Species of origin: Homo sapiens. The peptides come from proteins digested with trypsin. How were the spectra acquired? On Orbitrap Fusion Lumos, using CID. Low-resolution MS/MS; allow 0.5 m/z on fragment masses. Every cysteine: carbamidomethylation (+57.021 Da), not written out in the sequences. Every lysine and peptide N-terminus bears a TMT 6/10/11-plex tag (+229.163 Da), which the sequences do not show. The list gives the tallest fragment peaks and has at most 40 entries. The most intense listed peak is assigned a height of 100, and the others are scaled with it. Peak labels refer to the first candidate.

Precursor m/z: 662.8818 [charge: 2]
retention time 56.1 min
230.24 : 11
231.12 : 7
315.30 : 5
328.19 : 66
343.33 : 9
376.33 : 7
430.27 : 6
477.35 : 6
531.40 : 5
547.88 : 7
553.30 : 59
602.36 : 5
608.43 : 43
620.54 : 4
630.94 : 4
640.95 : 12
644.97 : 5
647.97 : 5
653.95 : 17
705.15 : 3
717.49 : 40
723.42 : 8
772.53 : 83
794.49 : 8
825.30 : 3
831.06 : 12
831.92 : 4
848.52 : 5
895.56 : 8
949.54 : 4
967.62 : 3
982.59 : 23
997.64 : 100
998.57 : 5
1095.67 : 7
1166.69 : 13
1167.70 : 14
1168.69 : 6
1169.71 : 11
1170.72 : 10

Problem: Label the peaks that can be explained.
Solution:
376.33  y1 +K
477.35  y2 +T
608.43  y3 +M
723.42  y4 +D
794.49  y5 +A
895.56  y6 +T
982.59  y7 +S
343.33  b1 +L
430.27  b2 +S
531.40  b3 +T
602.36  b4 +A
717.49  b5 +D
848.52  b6 +M
949.54  b7 +T
315.30  a1
653.95  precursor-H2O^2+

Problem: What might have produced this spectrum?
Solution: LSTADMTK
Estimated probability: 0.99
Competing matches: none found